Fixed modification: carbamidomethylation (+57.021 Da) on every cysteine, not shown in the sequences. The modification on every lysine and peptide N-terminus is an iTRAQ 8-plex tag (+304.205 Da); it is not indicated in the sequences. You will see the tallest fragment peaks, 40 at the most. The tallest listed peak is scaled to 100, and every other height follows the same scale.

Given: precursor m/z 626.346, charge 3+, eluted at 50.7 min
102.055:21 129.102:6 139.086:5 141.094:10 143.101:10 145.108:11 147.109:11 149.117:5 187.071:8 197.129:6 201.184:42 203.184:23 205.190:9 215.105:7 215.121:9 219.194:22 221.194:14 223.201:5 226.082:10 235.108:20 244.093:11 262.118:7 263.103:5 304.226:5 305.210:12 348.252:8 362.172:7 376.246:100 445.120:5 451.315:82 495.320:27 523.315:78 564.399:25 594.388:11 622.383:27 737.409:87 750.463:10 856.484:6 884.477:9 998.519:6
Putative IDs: {"AFVDFNEGEIK": "99%"}
PTMs: only the fixed ones | Chemical formula: C72[13C]14H133N19[15N]2O25 | Theoretical neutral mass: 1876.0192 Da | Share of listed intensity explained: 75% | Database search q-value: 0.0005 | Residues whose order the peaks leave open: G8-E9
Assigned peaks:
376.246	b1
737.409	b4
451.315	y1
523.315	b2
622.383	b3
495.320	a2
564.399	y2
102.055	immonium E
235.108	internal DF-CO
305.210	intact tag
594.388	a3
244.093	internal NE
226.082	internal NE-H2O
750.463	y4
884.477	b5
187.071	internal EG
348.252	a1
262.118	internal FN
362.172	internal FVD
215.105	internal VD
998.519	b6
856.484	a5
263.103	internal DF

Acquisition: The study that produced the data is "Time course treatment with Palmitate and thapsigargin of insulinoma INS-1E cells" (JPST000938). The sample was prepared from Rattus rattus. Recorded for this sample: material: INS-1E insulinoma cells; strain: INS-1E. Enzyme: trypsin. The mass spectrometer used was LTQ Orbitrap Velos, with HCD as the fragmentation method.